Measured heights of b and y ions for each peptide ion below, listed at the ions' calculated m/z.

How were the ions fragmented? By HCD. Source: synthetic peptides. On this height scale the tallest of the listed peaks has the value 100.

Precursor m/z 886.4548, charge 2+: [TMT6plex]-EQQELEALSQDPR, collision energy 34
175.119 7 y1
272.172 100 y2
359.213 4 b1
487.271 3 b2
615.330 2 b3
744.373 4 b4
857.457 2 b5
986.499 3 b6
1057.536 3 b7
1170.620 2 b8
1500.738 4 b11

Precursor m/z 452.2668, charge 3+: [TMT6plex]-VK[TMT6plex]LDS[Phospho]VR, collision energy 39
175.119 100 y1
274.187 41 y2
329.239 14 b1
343.752 26 b2++
400.294 21 b3++
457.807 67 b4++

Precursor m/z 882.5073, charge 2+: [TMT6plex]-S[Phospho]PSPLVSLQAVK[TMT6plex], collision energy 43
376.276 100 y1
397.169 40 b1
475.344 40 y2
546.381 36 y3
581.253 1 b3
674.440 19 y4
787.524 8 y5
791.390 4 b5
874.556 18 y6
973.624 6 y7
1086.708 2 y8
1183.761 5 y9
1367.846 3 y11

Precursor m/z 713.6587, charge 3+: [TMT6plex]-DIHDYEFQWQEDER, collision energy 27
175.119 6 y1
298.174 11 b3++
304.162 34 y2
338.648 1 y5++
345.197 9 b1
355.687 63 b4++
419.188 6 y3
431.688 4 y6++
437.219 31 b5++
458.281 6 b2
495.717 2 y7++
501.740 100 b6++
548.231 11 y4
569.252 4 y8++
575.274 31 b7++
595.340 7 b3
639.304 36 b8++
676.290 16 y5
710.367 8 b4
732.343 6 b9++
796.373 3 b10++
860.894 1 b11++
862.369 22 y6
873.430 2 b5
897.890 1 y13++
918.407 4 b12++
990.428 9 y7
1002.473 5 b6
1137.496 8 y8
1149.541 3 b7
1266.539 3 y9
1277.600 2 b8

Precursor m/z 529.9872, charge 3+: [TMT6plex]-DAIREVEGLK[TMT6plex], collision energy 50
343.213 21 b4++
345.197 77 b1
376.276 69 y1
407.735 11 b5++
416.234 100 b2
457.269 2 b6++
489.360 12 y2
521.790 10 b7++
529.318 44 b3
530.322 17 y7++
546.381 35 y3
550.301 9 b8++
586.864 2 y8++
606.843 1 b9++
622.382 11 y9++
675.424 18 y4
774.492 4 y5
814.462 1 b5
903.535 4 y6
1099.594 2 b8

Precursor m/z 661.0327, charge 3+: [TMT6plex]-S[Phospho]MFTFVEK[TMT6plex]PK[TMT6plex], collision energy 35
376.276 29 y1
397.169 23 b1
415.797 54 y3++
473.328 100 y2
480.318 21 y4++
529.852 17 y5++
603.387 24 y6++
653.910 31 y7++
675.277 5 b3
727.445 27 y8++
754.885 21 b8++
792.965 30 y9++
830.586 5 y3
959.629 11 y4
1022.462 4 b6
1058.697 5 y5
1151.505 4 b7
1205.766 3 y6

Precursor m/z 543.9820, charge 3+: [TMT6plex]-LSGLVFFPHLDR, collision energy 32
175.119 13 y1
270.648 19 y4++
290.146 2 y2
319.174 48 y5++
343.254 2 b1
392.709 8 y6++
403.230 11 y3
430.286 1 b2
466.243 3 y7++
487.308 15 b3
540.289 17 y4
600.392 59 b4
637.342 100 y5
699.460 77 b5
784.410 20 y6
846.529 43 b6
931.478 16 y7
993.597 8 b7
1030.547 1 y8

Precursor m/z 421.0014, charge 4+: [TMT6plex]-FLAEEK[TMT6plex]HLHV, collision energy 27
118.086 11 y1
253.148 8 y4++
255.145 40 y2
288.187 8 y5+++
331.201 6 y6+++
368.229 11 y3
374.215 6 y7+++
377.239 100 b1
397.894 10 y8+++
431.777 21 y5++
438.592 18 b7+++
476.287 10 b8+++
490.323 95 b2
496.298 36 y6++
505.288 10 y4
521.973 31 b9+++
560.819 61 y7++
588.855 22 b6++
596.338 38 y8++
652.880 2 y9++
657.385 12 b7++
690.402 15 b4
713.927 18 b8++
819.445 3 b5

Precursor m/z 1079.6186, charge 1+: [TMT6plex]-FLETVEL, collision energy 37
261.145 1 y2
377.239 100 b1
490.323 49 b2
619.365 88 b3
720.413 62 b4
819.481 16 b5
948.524 10 b6

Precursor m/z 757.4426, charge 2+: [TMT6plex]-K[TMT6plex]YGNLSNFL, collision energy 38
132.102 2 y1
279.170 18 y2
461.282 71 b4++
517.824 42 b5++
561.340 64 b6++
587.428 15 b1
618.361 100 b7++
691.895 11 b8++
750.491 3 b2
807.513 3 b3
921.556 14 b4
1034.640 5 b5
1121.672 4 b6
1235.715 7 b7

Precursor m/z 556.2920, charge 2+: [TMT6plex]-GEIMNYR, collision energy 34
175.119 100 y1
287.192 8 b1
338.182 10 y2
416.234 37 b2
452.225 5 y3
529.318 62 b3
583.266 10 y4
660.359 44 b4
696.350 18 y5
774.402 55 b5
825.392 14 y6
937.465 16 b6

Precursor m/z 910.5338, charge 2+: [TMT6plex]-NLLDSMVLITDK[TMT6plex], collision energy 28
344.213 18 b1
376.276 100 y1
457.297 26 b2
491.303 12 y2
570.381 24 b3
592.350 44 y3
685.408 88 b4
705.434 21 y4
772.440 9 b5
818.518 28 y5
903.481 24 b6
917.587 16 y6
1002.549 25 b7
1048.627 7 y7
1115.633 20 b8
1135.659 43 y8
1228.717 19 b9
1250.686 13 y9
1363.770 10 y10
1444.792 15 b11
1476.854 4 y11

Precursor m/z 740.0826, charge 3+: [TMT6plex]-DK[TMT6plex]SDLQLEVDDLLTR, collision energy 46
175.119 30 y1
276.167 7 y2
345.197 16 b1
351.731 2 b2++
389.251 6 y3
395.247 3 b3++
452.761 100 b4++
502.335 48 y4
509.303 15 b5++
573.332 40 b6++
617.362 27 y5
629.874 10 b7++
694.395 11 b8++
702.455 1 b2
732.389 7 y6
743.930 1 b9++
789.487 1 b3
801.443 3 b10++
831.457 9 y7
858.956 3 b11++
904.514 13 b4
960.500 7 y8
1017.598 3 b5
1073.584 6 y9
1145.657 3 b6
1201.642 1 y10
1314.726 5 y11